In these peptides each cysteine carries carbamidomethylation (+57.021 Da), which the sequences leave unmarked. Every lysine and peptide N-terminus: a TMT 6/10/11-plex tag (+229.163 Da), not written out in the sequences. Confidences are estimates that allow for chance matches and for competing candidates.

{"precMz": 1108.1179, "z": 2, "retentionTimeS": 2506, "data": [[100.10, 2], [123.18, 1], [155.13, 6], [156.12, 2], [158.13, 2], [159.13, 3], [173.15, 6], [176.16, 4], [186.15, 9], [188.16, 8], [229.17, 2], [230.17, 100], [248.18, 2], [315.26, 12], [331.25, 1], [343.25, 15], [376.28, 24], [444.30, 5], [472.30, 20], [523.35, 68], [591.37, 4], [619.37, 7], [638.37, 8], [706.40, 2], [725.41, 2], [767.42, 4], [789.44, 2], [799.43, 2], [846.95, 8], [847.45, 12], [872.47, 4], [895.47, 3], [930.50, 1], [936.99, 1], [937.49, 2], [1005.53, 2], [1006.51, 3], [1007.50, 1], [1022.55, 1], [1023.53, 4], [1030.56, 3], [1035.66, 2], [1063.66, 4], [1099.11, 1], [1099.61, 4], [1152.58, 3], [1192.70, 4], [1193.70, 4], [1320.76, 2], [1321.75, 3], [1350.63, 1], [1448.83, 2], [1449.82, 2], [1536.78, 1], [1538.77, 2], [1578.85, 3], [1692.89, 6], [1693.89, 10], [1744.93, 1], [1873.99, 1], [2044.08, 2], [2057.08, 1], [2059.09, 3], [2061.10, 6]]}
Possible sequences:
1) IEFSKEQQEDFK: very strong, 99%
Mass error: +3.2 ppm; Share of listed intensity explained: 82%; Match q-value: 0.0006; Protein match: Myosin light chain 1/3, skeletal muscle isoform (Myl1, P05977); Protein's organism: Mus musculus; Observed mass: 2214.221 Da
Annotation: cleaved tag = 230.17, y(2) = 523.35, y(1) = 376.28, b(2) = 472.30, b(1) = 343.25, a(1) = 315.26, b(10)(2+) iso1 = 847.45, b(10) iso1 = 1693.89, y(3) = 638.37, b(10)(2+) = 846.95, b(3) = 619.37, b(10) = 1692.89, a(2) = 444.30, parent-NH3(2+) = 1099.61, y(10)(2+) = 872.47, b(6) iso1 = 1193.70, y(6) = 1023.53, b(5) = 1063.66, b(6) = 1192.70, y(4) = 767.42, a(3) = 591.37, y(5) = 895.47, y(9)-H2O = 1578.85, y(7) = 1152.58, b(7) iso1 = 1321.75, y(6)-NH3 = 1006.51, b(4) = 706.40, b(8) iso1 = 1449.82, b(7) = 1320.76, a(5) = 1035.66, b(9)(2+) = 789.44, b(8) = 1448.83, y(11)(2+) iso1 = 937.49, y(6)-H2O = 1005.53, parent-H2O(2+) = 1099.11, y(11)(2+) = 936.99

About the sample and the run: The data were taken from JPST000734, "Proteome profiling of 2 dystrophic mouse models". The sample was prepared from Mus musculus. Experimental condition: strain: C57BL/6 background; material: tibialis anterior muscle; health: mixed: healthy and Duchenne muscular dystrophy models; time: 16 weeks of age; multiplexed genotypes: wild type, mdx, mdx52 (3 mice each); fraction: IEF fraction 46. Protease: trypsin. Data were collected with HCD fragmentation on Q Exactive.